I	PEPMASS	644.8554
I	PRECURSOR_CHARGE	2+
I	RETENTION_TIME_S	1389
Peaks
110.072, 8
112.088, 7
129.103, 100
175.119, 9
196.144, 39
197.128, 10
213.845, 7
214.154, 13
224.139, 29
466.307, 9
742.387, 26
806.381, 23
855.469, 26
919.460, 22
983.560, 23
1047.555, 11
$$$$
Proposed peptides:
  QLKLNEQIM[+15.9949]R (prob. 0.90)
PTMs: oxidation on M9; Monoisotopic mass: 1287.6969 Da; Error: -0.5 ppm; Cleavages seen: 4 of 9; Precursor neutral mass: 1287.696 Da
Assignments: 112.09: imm(R-NH3); 175.12: y1; 214.15: a2; 224.14: b2-H2O; 466.31: b4-NH3; 742.39: y6-CH4SO; 806.38: y6; 855.47: y7-CH4SO; 919.46: y7; 983.56: y8-CH4SO; 1047.56: y8

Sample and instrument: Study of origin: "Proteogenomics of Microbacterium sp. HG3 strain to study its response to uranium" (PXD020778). Organism: Microbacterium sp. Sample conditions: strain: HG3. Digest: trypsin. Instrument used: Q Exactive HF.